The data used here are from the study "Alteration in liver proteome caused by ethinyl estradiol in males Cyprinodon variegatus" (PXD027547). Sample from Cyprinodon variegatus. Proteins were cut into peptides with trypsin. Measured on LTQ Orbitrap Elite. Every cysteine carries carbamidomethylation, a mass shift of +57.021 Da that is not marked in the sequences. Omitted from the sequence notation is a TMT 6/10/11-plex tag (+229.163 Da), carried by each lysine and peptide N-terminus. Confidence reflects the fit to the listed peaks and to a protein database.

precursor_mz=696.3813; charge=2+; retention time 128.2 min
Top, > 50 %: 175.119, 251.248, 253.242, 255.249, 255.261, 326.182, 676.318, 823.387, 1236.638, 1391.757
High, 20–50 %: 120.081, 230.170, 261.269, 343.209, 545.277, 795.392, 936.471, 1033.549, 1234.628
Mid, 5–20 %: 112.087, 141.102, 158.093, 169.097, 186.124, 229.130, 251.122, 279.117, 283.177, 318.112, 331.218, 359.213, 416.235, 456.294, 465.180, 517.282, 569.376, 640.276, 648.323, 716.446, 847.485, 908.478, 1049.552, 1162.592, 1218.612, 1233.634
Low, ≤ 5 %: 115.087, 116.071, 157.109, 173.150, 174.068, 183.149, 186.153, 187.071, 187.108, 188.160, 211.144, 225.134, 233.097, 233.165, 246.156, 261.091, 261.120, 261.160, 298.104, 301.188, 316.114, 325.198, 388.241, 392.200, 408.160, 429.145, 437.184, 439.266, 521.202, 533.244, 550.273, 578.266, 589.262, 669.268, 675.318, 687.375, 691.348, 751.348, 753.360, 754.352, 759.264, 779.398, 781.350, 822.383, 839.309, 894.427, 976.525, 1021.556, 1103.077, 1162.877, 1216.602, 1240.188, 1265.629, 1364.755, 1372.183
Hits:
1) EGEMFLLPAR (99%)
Elemental formula: C60[13C]4H103N14[15N]O17S
Monoisotopic mass: 1390.7482 Da
Explained intensity: 61%
Bonds covered: 9 of 9
Protein: 3-hydroxyanthranilate 3,4-dioxygenase (HAAO, A0A3Q2D658)
Protein positions: 82-91
Taxon: Cyprinodon variegatus
Precursor neutral mass: 1390.748 Da
Order taken from the database: none
Identified fragments: 112.09 (immonium R-NH3); 120.08 (immonium F); 141.10 (internal PA-CO); 157.11 (y1-H2O); 158.09 (y1-NH3); 169.10 (internal PA); 175.12 (y1); 183.15 (internal LP-CO); 187.07 (internal GE); 211.14 (internal LP); 229.13 (y2-NH3); 230.17 (whole tag); 233.10 (internal EM-CO); 233.17 (internal FL-CO); 246.16 (y2); 251.12 (internal MF-CO); 261.09 (internal EM); 261.16 (internal FL); 279.12 (internal MF); 318.11 (internal GEM); 325.20 (y3-H2O); 326.18 (y3-NH3); 331.22 (a1); 343.21 (y3); 359.21 (b1); 388.24 (a2); 392.20 (internal MFL); 408.16 (internal EMF); 416.24 (b2); 439.27 (y4-NH3); 456.29 (y4); 465.18 (internal GEMF); 517.28 (y9++); 545.28 (b3); 569.38 (y5); 648.32 (a4); 676.32 (b4); 687.38 (precursor-H2O++); 716.45 (y6); 795.39 (a5); 823.39 (b5); 847.49 (y7); 908.48 (a6); 936.47 (b6); 976.53 (y8); 1021.56 (a7); 1033.55 (y9); 1049.55 (b7); 1391.76 (precursor)